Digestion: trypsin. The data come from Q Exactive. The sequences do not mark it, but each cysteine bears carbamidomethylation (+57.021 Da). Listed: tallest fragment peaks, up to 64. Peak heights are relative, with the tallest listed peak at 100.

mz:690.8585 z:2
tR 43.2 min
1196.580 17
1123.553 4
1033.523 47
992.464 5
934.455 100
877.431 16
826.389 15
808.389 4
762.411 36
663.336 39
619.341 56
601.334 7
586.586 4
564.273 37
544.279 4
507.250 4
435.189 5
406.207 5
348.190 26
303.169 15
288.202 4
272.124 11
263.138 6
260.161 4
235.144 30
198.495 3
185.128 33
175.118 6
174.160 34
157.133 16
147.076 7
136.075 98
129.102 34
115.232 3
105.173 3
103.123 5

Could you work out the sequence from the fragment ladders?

Taking the precursor at m/z 690.8585 with its charge of 2+, we get a neutral mass of 1379.702 Da.

Stepping through the y ions from the C-terminus, beginning from water plus a proton (19.018):
y1 175.118: +156.100 = R
y? 406.207: +231.089 = a stretch of undetermined residues
y? 507.250: +101.043 = T
y? 564.273: +57.023 = G
y? 663.336: +99.063 = V
y? 762.411: +99.075 = V
y? 877.431: +115.020 = D
y? 934.455: +57.024 = G
y? 1033.523: +99.068 = V
y? 1196.580: +163.057 = Y
Mass difference, last y ion to MH+: 184.13 = tentatively A + L/I, order unknown

b ions, from the N-terminus, starting at a proton (1.007):
b2 185.128: +184.121 = tentatively A + L/I, order unknown
b3 348.190: +163.062 = Y

Reading, N- to C-terminus: <184.121>YVGDVVGT<231.089>R (unresolved stretches are given as masses).

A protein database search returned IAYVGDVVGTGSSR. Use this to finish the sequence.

Gap 184.121 -> IA (184.121)
Gap 231.089 -> GSS (231.086)
Its calculated mass is 1379.704 Da, and the precursor gives 1379.702.

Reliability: very high
Annotated peaks: Imm-Y at 136.075 | a2 at 157.133 | y1 at 175.118 | b2 at 185.128 | internal YV-CO at 235.144 | internal YV at 263.138 | internal VGD at 272.124 | b3 at 348.190 | y4 at 406.207 | internal YVGD at 435.189 | y5 at 507.250 | y6 at 564.273 | y7 at 663.336 | y8 at 762.411 | y9 at 877.431 | y10 at 934.455 | y11 at 1033.523 | y12 at 1196.580